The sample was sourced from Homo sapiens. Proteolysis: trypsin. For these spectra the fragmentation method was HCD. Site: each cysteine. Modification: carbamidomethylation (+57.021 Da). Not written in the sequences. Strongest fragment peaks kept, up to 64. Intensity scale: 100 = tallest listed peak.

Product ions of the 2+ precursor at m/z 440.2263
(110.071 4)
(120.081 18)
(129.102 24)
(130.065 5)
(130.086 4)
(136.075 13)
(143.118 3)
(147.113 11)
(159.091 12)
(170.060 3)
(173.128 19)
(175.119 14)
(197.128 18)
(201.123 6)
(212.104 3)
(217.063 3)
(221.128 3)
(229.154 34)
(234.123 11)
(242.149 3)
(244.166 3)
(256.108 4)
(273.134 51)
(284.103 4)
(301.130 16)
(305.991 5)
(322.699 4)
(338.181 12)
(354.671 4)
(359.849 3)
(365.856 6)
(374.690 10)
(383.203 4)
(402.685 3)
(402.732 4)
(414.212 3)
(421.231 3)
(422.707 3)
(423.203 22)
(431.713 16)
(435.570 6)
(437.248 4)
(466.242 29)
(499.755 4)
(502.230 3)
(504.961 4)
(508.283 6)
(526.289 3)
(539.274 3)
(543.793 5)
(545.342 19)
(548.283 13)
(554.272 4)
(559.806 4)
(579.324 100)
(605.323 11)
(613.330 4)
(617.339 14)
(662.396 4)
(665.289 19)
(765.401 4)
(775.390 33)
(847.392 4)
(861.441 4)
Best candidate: NWLQYR - 95%
Modified residues: none | Formula: C41H58N12O10 | Monoisotopic mass: 878.4399 Da | From protein: Serine/threonine-protein kinase 11-interacting protein (STK11IP, Q8N1F8) | Organism: Homo sapiens | Stretches of unproven order: none
Identified fragments: 136.08 (immonium Y) | 159.09 (immonium W) | 175.12 (y_1) | 242.15 (LQ internal) | 273.13 (a_2) | 284.10 (b_2-NH3) | 301.13 (b_2) | 338.18 (y_2) | 374.69 (y_5-NH3(2+)) | 383.20 (y_5(2+)) | 414.21 (b_3) | 431.71 (p-NH3(2+)) | 466.24 (y_3) | 579.32 (y_4) | 765.40 (y_5)